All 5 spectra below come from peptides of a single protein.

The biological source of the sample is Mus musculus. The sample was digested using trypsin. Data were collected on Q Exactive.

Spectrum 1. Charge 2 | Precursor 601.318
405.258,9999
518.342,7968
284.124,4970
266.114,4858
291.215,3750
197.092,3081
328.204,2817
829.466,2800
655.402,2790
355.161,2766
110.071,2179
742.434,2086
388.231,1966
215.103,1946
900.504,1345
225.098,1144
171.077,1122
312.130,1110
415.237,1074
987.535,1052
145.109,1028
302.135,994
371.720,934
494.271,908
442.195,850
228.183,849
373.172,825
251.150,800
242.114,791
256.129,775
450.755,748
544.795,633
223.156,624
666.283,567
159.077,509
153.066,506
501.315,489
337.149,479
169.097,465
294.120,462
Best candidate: [+42.0106]-ATSASSHLNK[+144.1021]
Probability correct: 99%
Other possibilities: none close
Interpreted peaks: immonium H at 110.071; intact tag at 145.109; int SA at 159.077; b2-H2O at 197.092; b2 at 215.103; int HL-CO at 223.156; int SH at 225.098; int HL at 251.150; b3-H2O at 284.124; y1 at 291.215; int SSH-H2O at 294.120; b3 at 302.135; int SSH at 312.130; b4-H2O at 355.161; y5++ at 371.720; b4 at 373.172; y2-NH3 at 388.231; y2 at 405.258; y6++ at 415.237; b5-H2O at 442.195; y7++ at 450.755; y8++ at 494.271; y3-NH3 at 501.315; y3 at 518.342; y9++ at 544.795; y4 at 655.402; b7-H2O at 666.283; y5 at 742.434; y6 at 829.466; y7 at 900.504; y8 at 987.535

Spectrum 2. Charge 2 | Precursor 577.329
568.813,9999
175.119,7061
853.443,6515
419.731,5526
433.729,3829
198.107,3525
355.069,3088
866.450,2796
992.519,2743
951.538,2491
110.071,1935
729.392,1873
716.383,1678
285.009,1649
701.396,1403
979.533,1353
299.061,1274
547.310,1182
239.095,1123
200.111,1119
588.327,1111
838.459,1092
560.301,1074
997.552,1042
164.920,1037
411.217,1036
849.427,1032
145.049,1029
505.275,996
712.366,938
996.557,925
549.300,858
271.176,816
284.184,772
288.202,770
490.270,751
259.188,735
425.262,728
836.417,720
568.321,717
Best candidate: [+144.1021]-RHQYHIR
Probability correct: 90%
Other possibilities: none close
Interpreted peaks: immonium H at 110.071; y1 at 175.119; y2-NH3 at 271.176; y2 at 288.202; y3 at 425.262; b5++ at 433.729; b6++ at 490.270; b3-NH3 at 549.300; p-H2O++ at 568.321; p-NH3++ at 568.813; y4 at 588.327; a4 at 701.396; b4-NH3 at 712.366; y5 at 716.383; b4 at 729.392; y6-NH3 at 836.417; a5 at 838.459; b5-NH3 at 849.427; y6 at 853.443; b5 at 866.450; a6 at 951.538; b6 at 979.533

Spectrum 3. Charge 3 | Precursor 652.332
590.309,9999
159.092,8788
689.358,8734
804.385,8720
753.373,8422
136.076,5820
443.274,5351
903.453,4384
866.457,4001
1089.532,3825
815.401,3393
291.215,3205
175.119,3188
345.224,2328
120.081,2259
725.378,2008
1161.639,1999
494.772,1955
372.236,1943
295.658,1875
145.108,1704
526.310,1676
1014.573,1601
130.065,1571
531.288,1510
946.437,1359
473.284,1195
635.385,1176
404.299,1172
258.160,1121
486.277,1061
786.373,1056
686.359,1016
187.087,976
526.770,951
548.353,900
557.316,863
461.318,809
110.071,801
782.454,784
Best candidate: [+144.1021]-VQAM[+15.9949]YIWVDGTGEGLR
Probability correct: 99%
Other possibilities: none close
Interpreted peaks: immonium Y at 136.076; intact tag at 145.108; immonium W at 159.092; y1 at 175.119; y3 at 345.224; b2 at 372.236; b3 at 443.274; b4-CH4SO at 526.310; y5 at 531.288; b4 at 590.309; y7 at 689.358; a5 at 725.378; b5 at 753.373; y8-H2O at 786.373; y8 at 804.385; b6 at 866.457; y9 at 903.453; y10 at 1089.532

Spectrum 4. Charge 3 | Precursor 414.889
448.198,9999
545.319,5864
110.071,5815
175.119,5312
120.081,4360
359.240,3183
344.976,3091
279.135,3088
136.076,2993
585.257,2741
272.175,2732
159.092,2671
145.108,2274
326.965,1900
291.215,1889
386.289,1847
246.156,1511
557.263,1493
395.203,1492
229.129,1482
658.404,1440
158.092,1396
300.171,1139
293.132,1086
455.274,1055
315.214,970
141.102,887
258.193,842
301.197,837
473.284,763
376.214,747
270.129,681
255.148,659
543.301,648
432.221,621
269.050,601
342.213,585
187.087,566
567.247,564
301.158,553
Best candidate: [+144.1021]-MGDHLWIAR
Probability correct: 99%
Other possibilities: none close
Interpreted peaks: immonium H at 110.071; intact tag at 145.108; y1-NH3 at 158.092; immonium W at 159.092; y1 at 175.119; y2-NH3 at 229.129; y2 at 246.156; int LW-CO at 272.175; b4++ at 293.132; int LW at 300.171; y3-NH3 at 342.213; y3 at 359.240; b3 at 448.198; y4 at 545.319; a4 at 557.263; b4-H2O at 567.247; b4 at 585.257; y5 at 658.404

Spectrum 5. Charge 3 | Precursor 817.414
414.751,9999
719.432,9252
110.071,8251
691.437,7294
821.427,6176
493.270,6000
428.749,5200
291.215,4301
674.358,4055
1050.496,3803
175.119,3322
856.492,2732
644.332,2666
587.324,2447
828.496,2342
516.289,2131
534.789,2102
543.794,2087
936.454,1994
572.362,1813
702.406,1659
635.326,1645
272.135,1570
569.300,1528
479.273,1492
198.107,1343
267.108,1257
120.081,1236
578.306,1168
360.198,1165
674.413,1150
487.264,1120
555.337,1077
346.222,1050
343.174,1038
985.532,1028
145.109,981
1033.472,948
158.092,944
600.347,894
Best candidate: [+144.1021]-RLTGFHETSNINDFSAGVANR
Probability correct: 99%
Other possibilities: none close
Interpreted peaks: immonium H at 110.071; immonium F at 120.081; intact tag at 145.109; y1-NH3 at 158.092; y1 at 175.119; int HE at 267.108; y2-NH3 at 272.135; y3-NH3 at 343.174; y3 at 360.198; b6++ at 428.749; b7++ at 493.270; y5 at 516.289; b8-H2O++ at 534.789; b8++ at 543.794; b4-NH3 at 555.337; b4 at 572.362; b9-H2O++ at 578.306; y6 at 587.324; b10-H2O++ at 635.326; b10++ at 644.332; y7 at 674.358; a5 at 691.437; b5-NH3 at 702.406; b5 at 719.432; y8 at 821.427; a6 at 828.496; b6 at 856.492; y9 at 936.454; b7 at 985.532; y10-NH3 at 1033.472; y10 at 1050.496

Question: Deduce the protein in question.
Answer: Glutamine synthetase (Glul, P15105).

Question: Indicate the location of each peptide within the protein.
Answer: ATSASSHLNK (2-11), VQAMYIWVDGTGEGLR (26-41), MGDHLWIAR (214-222), RHQYHIR (280-286), RLTGFHETSNINDFSAGVANR (299-319).

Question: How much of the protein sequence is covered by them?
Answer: Of 373 residues, they cover 63 (17%).